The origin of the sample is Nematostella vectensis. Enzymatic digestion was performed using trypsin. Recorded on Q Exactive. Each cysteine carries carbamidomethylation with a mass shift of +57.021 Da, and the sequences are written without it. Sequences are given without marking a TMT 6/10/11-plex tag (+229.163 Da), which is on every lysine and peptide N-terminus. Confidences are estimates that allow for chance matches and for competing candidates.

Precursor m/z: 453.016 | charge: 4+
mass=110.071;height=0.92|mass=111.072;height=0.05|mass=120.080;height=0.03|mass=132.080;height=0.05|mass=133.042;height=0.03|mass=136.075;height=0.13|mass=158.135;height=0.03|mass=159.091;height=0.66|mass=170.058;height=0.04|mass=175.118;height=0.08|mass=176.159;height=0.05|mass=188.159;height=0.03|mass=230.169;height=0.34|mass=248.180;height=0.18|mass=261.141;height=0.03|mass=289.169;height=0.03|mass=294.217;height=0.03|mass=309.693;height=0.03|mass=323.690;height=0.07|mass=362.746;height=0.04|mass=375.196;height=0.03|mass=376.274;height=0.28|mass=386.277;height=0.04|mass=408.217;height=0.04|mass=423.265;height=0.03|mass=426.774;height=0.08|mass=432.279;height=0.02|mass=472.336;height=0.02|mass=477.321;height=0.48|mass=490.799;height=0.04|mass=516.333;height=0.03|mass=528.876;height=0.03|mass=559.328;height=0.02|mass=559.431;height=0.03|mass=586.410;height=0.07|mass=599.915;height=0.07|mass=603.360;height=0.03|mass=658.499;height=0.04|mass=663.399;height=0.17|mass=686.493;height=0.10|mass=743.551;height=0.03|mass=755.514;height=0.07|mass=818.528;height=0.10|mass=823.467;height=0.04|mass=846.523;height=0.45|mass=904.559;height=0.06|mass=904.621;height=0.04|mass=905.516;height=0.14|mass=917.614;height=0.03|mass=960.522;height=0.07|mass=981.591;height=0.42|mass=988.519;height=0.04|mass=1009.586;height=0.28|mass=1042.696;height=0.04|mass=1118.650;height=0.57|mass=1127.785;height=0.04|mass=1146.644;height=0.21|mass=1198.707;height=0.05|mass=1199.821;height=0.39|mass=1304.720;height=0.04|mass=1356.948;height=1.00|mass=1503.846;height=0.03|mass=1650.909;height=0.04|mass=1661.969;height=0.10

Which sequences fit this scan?
KVCYHWTK
Chance of being right: 99%

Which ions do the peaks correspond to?
ion	m/z
imm(H)	110.071
imm(H) iso1	111.072
imm(C(cam))	133.042
imm(Y)	136.075
imm(W)	159.091
tag ion	230.169
b1²⁺	294.217
y3-NH3²⁺	323.690
y1	376.274
y2	477.321
a1	559.431
a2	658.499
y3	663.399
b2	686.493
a3	818.528
b3	846.523
a4	981.591
b4	1009.586
a5	1118.650
b5	1146.644

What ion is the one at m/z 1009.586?
Ion: b4. m/z: 1009.586. Corresponds to the first 4 residues (KVCY), charge 1+.

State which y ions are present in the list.
y1, y2 and y3.

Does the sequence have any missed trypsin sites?
Missed sites: 1, after K1.

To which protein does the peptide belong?
UMOD/GP2/OIT3-like D8C domain-containing protein (NEMVEDRAFT_v1g239786, A7RPI5), residues 124 to 131 (not unique: other genes encoding it, 6).